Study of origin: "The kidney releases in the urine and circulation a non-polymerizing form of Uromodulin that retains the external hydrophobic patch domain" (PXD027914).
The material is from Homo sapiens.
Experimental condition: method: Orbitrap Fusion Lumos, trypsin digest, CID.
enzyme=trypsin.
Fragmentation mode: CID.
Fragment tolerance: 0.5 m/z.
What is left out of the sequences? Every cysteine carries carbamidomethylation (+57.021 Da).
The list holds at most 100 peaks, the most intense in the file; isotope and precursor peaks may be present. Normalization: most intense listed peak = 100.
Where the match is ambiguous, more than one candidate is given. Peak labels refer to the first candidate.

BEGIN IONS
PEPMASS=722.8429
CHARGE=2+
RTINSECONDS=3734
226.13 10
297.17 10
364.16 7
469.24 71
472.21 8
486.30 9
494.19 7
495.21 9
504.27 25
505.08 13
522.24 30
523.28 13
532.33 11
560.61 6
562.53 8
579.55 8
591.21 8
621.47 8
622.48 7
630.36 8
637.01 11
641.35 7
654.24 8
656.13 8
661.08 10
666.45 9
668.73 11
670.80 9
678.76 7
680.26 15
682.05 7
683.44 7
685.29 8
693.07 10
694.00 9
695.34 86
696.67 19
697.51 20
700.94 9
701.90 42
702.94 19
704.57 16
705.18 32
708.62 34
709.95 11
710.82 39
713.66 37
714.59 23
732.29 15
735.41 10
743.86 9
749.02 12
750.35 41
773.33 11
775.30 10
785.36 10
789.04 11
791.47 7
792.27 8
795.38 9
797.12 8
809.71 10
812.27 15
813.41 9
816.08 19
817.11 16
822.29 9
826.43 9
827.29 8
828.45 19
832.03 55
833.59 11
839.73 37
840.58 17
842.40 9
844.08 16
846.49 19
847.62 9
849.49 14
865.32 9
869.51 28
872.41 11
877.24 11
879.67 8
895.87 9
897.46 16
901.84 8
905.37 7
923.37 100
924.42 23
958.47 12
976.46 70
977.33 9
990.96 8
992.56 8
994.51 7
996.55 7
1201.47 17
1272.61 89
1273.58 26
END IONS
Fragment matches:
| m/z | ion |
|---|---|
| 469.24 | y5 |
| 695.34 | y7 |
| 826.43 | y8 |
| 923.37 | y9 |
| 994.51 | y10 |
| 364.16 | b3 |
| 522.24 | b5 |
| 750.35 | b7 |
| 976.46 | b9 |
| 1201.47 | b11 |
| 1272.61 | b12 |
| 226.13 | y3-H2O |
| 905.37 | y9-H2O |
| 504.27 | b5-H2O |
| 732.29 | b7-H2O |
| 958.47 | b9-H2O |
| 494.19 | a5 |
| 713.66 | parent-H2O^2 |
| 523.28 | b5 13C |
| 924.42 | y9 13C |
| 977.33 | b9 13C |
| 1273.58 | b12 13C |
What it could be:
1. YVTSAPMPEPQAPG - 99%
Modifications: none; Chemical formula: C64H97N15O21S; Mass error: +0.6 ppm; Intensity explained: 41%; Cleavages seen: 8 of 13; Measured neutral mass: 1443.671 Da; Specificity: one end was not made by the enzyme; Order not fixed by the main ion series: Y1-T3, P8-E9, P10-Q11, P13-G14